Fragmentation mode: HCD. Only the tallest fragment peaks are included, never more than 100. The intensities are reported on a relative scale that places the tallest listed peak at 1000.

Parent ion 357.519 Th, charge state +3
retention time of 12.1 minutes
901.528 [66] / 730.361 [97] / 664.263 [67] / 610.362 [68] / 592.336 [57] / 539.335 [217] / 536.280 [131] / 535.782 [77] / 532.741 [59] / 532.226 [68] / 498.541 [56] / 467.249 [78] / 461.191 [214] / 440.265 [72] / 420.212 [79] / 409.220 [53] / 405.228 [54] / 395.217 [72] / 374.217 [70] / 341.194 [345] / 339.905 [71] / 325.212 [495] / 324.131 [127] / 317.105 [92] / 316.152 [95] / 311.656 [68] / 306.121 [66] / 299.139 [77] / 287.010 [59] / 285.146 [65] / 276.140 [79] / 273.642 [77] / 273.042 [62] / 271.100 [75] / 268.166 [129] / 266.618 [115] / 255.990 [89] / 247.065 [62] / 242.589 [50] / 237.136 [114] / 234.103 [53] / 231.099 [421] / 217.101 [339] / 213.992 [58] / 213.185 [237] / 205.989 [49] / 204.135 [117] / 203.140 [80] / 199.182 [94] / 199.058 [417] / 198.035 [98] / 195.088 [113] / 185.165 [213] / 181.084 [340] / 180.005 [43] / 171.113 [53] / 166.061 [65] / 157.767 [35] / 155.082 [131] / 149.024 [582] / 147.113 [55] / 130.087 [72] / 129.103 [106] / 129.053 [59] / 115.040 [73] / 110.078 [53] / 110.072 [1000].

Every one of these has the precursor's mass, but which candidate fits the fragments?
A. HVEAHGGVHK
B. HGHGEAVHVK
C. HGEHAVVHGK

The answer is C, HGEHAVVHGK. Looking at matched b and y ions, we get 5 for A, 3 for B and 16 for C.

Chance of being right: 90%
Annotation: 147.113 = y(1), 204.135 = y(2), 341.194 = y(3), 440.265 = y(4), 539.335 = y(5), 610.362 = y(6), 374.217 = y(7) 2+, 467.249 = y(9) 2+, 195.088 = b(2), 324.131 = b(3), 461.191 = b(4), 231.099 = b(4) 2+, 532.226 = b(5), 266.618 = b(5) 2+, 316.152 = b(6) 2+, 730.361 = b(7), 129.103 = y(1)-H2O, 130.087 = y(1)-NH3, 306.121 = b(3)-H2O, 535.782 = p 2+, 110.072 = H immonium